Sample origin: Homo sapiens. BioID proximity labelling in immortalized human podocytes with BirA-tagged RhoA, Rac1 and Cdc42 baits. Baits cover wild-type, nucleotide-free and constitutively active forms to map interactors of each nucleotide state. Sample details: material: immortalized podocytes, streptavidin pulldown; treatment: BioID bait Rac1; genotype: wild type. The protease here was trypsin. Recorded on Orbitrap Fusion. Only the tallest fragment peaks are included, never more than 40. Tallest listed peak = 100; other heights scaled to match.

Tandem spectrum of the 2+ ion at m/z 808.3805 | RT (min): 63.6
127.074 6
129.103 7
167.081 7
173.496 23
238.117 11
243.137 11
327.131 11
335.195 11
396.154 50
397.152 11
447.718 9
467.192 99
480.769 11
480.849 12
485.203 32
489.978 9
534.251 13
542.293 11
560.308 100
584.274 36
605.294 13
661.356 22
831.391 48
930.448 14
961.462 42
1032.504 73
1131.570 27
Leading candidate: [+27.9949]-SNPSAVAGNETPGASTK, low, 40%
Labelled peaks: 335.195 is y3+ +STK | 560.308 is y6+ +PGA | 661.356 is y7+ +T | 961.462 is y10+ +GNE | 1032.504 is y11+ +A | 1131.570 is y12+ +V | 327.131 is b3+ +[+27.9949]-SNP | 485.203 is b5+ +SA | 584.274 is b6+ +V | 129.103 is y1-H2O+ | 542.293 is y6-H2O+ | 396.154 is b4-H2O+ | 467.192 is b5-H2O+